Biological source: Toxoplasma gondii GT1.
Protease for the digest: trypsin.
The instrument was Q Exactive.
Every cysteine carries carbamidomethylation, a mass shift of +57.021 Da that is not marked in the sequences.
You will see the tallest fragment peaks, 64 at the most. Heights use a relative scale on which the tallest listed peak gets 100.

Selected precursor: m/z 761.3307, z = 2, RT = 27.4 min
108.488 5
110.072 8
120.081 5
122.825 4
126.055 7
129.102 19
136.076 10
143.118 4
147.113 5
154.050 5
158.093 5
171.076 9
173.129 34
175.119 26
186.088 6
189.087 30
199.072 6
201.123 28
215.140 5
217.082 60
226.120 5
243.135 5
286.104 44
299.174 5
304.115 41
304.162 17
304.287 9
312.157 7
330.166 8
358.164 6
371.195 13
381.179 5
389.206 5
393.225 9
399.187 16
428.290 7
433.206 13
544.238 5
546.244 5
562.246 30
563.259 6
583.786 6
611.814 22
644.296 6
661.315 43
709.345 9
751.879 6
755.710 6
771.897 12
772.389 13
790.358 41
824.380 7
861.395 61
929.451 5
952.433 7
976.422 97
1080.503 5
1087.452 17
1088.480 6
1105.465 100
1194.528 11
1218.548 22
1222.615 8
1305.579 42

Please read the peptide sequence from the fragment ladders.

Precursor at m/z 761.3307 and 2+, hence neutral mass 1520.647 Da.

y ladder (C-terminus first), start = water + proton (19.018):
y1 175.119: +156.101 = R
y2 304.162: +129.043 = E
y3 433.206: +129.044 = E
y4 562.246: +129.040 = E
y5 661.315: +99.069 = V
y6 790.358: +129.043 = E
y7 861.395: +71.037 = A
y8 976.422: +115.027 = D
y9 1105.465: +129.043 = E
y10 1218.548: +113.083 = L/I
y11 1305.579: +87.031 = S
Between the last y ion and the whole peptide (MH+): 216.08 = a gap (could be D + T, or E + S, in either order)

The b series is read from the N-terminus and starts from a proton (1.007):
b2 217.082: +216.075 = a gap (could be D + T, or E + S, in either order)
b3 304.115: +87.033 = S
b5 546.244: +242.129 = a gap (could be E + L/I, or K + N, in either order)

Result: (216.075 Da)SLEDAEVEEER, incomplete where a mass is shown. Leu and Ile weigh the same, so both are written L.

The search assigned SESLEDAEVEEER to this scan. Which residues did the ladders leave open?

Gap 216.075 -> SE (216.075)
The whole peptide comes to 1520.648 Da, against 1520.647 measured.

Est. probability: 0.99
Fragment assignments: 175.119 (y(1)), 304.162 (y(2)), 433.206 (y(3)), 562.246 (y(4)), 661.315 (y(5)), 790.358 (y(6)), 861.395 (y(7)), 976.422 (y(8)), 1105.465 (y(9)), 1218.548 (y(10)), 1305.579 (y(11)), 217.082 (b(2)), 304.115 (b(3)), 546.244 (b(5)), 158.093 (y(1)-NH3), 544.238 (y(4)-H2O), 1087.452 (y(9)-H2O), 199.072 (b(2)-H2O), 286.104 (b(3)-H2O), 399.187 (b(4)-H2O), 189.087 (a(2)), 173.129 (internal SL-CO), 201.123 (internal SL), 215.140 (internal LE-CO), 243.135 (internal LE), 312.157 (internal ESL-H2O), 330.166 (internal ESL), 358.164 (internal LED)